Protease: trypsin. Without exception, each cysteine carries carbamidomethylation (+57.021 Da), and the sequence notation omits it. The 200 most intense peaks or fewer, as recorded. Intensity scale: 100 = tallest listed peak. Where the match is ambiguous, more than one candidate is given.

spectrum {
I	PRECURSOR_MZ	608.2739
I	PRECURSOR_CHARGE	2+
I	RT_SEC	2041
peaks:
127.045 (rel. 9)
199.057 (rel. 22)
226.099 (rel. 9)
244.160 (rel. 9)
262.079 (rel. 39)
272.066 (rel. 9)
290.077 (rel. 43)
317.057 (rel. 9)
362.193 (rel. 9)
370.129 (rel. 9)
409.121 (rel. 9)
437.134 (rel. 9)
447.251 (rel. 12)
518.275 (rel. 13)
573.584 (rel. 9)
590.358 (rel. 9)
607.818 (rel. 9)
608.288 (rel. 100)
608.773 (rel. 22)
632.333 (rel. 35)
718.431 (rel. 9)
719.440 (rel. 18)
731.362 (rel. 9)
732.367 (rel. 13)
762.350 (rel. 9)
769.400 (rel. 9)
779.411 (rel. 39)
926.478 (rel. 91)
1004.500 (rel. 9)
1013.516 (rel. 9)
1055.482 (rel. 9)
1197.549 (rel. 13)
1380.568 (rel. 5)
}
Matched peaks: y5 (447.251), y6 +A (518.275), y7 +N (632.333), y8 +F (779.411), y9 +F (926.478), y10 +E (1055.482), b2 +CE (290.077), b3 +F (437.134), y8-NH3 (762.350), b2-H2O (272.066), a2 (262.079)
Peptide matches:
* CEFFNAGGSVK - confident, 99%
Modifications: only the fixed ones | Formula: C53H78N14O17S | Matched intensity: 49% | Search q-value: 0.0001 | Precursor neutral mass: 1214.533 Da | Order not fixed by the main ion series: G7-K11